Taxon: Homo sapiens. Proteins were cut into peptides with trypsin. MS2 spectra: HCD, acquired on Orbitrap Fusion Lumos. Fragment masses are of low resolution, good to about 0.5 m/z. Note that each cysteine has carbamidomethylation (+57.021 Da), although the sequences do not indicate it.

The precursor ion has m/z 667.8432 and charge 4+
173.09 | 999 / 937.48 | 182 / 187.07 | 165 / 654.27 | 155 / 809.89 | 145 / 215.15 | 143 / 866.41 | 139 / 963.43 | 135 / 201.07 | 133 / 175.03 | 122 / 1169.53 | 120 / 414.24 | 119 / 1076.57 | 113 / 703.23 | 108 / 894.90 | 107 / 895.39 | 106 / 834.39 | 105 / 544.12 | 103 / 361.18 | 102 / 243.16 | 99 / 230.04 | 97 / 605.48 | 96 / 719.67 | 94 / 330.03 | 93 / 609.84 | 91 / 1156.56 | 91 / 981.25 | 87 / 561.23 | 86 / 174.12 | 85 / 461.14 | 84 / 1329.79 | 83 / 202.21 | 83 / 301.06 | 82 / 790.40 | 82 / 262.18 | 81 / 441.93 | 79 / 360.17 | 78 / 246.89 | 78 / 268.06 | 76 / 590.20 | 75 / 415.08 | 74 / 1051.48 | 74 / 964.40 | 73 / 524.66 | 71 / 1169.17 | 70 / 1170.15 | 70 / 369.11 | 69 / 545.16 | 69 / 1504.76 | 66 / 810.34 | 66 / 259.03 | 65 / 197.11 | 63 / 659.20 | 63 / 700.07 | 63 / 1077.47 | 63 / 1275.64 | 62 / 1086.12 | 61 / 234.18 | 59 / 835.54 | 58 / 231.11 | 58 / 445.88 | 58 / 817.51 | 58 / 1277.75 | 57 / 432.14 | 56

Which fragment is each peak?
175.03 y_1; 262.18 y_2; 361.18 y_3; 590.20 y_5; 360.17 y_6++; 834.39 y_7; 963.43 y_8; 1076.57 y_9; 1275.64 y_11; 1504.76 y_13; 809.89 y_14++; 866.41 y_15++; 981.25 y_17++; 1169.53 y_20++; 201.07 b_2; 561.23 b_5; 1051.48 b_9; 544.12 b_5-NH3; 173.09 a_2; 835.54 y_7 isotope; 964.40 y_8 isotope; 1077.47 y_9 isotope

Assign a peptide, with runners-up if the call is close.
- SIMDNFTEIIKTAKIEDETQVSR: very strong

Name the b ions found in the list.
b2, b5 and b9.

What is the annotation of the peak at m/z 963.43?
The peak at m/z 963.43 is assigned to y_8, which represents the last 8 residues (EDETQVSR), charge 1+.

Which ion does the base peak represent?
The m/z 173.09 peak is a_2, meaning the first 2 residues (SI), charge 1+, minus CO.